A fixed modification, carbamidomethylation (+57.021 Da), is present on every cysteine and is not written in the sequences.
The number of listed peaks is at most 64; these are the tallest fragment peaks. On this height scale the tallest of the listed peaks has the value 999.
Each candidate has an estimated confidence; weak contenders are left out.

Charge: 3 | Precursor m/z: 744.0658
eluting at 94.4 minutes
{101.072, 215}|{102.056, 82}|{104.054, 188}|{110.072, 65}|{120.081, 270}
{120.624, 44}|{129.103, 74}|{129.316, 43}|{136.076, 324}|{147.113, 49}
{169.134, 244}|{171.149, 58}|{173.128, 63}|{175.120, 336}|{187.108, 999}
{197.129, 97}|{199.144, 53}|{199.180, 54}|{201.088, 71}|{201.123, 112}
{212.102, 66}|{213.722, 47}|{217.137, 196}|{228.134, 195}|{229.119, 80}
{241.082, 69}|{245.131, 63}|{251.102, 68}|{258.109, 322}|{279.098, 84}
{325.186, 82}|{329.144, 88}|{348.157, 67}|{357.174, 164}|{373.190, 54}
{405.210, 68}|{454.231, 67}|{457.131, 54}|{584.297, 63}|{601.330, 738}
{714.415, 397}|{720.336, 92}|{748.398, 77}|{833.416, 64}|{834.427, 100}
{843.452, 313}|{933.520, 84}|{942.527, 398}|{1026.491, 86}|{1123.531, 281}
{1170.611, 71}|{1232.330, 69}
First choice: IMQEAFLVQEVVELPVTER [0.99]
Modified residues: none; Theoretical neutral mass: 2229.1715 Da; Bond coverage: 10 of 18; Source protein: TBC1 domain family member 10A (TBC1D10A, Q9BXI6); Taxon: Homo sapiens; Stretches of unproven order: I1-M2, E4-F6, V8-V11, P15-V16, T17-E18
Peak labels:
m/z 601.330: y5
m/z 942.527: y8
m/z 714.415: y6
m/z 175.120: y1
m/z 843.452: y7
m/z 120.081: imm(F)
m/z 101.072: imm(Q)
m/z 217.137: a2
m/z 104.054: imm(M)
m/z 357.174: int VQE
m/z 720.336: b6
m/z 329.144: int QEA
m/z 102.056: imm(E)
m/z 405.210: y3
m/z 348.157: int EAF
m/z 833.416: b7
m/z 245.131: b2
m/z 584.297: y5-NH3
m/z 373.190: b3

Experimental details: Organism of origin: Homo sapiens. Experimental condition: strain: HCT116; material: cultured cells; extract: cytoplasmic fraction; treatment: untreated; method: shotgun LC-MS/MS, Q Exactive. enzyme=trypsin. Fragmented by HCD.